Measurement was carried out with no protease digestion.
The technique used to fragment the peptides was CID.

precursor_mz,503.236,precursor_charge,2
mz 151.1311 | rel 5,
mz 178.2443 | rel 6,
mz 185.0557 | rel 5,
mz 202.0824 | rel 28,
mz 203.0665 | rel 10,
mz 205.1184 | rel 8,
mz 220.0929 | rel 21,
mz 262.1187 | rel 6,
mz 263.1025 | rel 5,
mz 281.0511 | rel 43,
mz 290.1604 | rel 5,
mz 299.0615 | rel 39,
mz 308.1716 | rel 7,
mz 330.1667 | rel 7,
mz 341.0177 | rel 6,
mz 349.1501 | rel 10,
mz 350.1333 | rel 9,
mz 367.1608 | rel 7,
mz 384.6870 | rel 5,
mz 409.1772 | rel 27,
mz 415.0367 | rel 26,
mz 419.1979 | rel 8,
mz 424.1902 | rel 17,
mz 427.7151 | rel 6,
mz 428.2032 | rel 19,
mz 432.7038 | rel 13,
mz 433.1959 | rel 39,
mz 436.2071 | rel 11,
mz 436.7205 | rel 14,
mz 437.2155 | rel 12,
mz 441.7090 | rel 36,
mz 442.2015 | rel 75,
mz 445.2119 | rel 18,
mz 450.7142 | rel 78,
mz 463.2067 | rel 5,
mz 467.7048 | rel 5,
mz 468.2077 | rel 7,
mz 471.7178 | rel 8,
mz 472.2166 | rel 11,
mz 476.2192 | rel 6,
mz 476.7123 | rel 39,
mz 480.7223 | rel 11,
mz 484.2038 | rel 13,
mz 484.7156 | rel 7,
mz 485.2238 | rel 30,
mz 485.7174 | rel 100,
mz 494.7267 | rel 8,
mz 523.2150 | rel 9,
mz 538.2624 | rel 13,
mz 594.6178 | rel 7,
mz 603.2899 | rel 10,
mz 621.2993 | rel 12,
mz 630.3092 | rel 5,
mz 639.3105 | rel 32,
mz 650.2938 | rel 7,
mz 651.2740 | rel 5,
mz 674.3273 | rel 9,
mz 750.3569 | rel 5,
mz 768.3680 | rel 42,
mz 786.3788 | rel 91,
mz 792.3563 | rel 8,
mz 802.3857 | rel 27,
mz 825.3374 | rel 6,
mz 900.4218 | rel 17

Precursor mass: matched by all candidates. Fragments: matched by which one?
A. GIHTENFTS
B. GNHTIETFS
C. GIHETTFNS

(C)
Matched b and y ions stand at 5 for A, 2 for B and 10 for C.

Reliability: confident, 99%
Labelled peaks: 202.08 y2-H2O, 203.07 y2-NH3, 220.09 y2, 262.12 internal FN, 290.16 b3-H2O, 308.17 b3, 349.15 y3-H2O, 350.13 y3-NH3, 367.16 y3, 384.69 b7-H2O²⁺, 409.18 y7-H2O²⁺, 437.22 b4, 441.71 b8-H2O²⁺, 442.20 b8-NH3²⁺, 450.71 b8²⁺, 468.21 y4, 494.73 parent-NH3²⁺, 538.26 b5, 621.30 b6-H2O, 639.31 b6, 768.37 b7-H2O, 786.38 b7, 900.42 b8
Likely interfering peptide: GRYPEAQSV [z=2] - 205.12 y2, 603.29 b5, 630.31 y6, 674.33 b6, 802.39 b7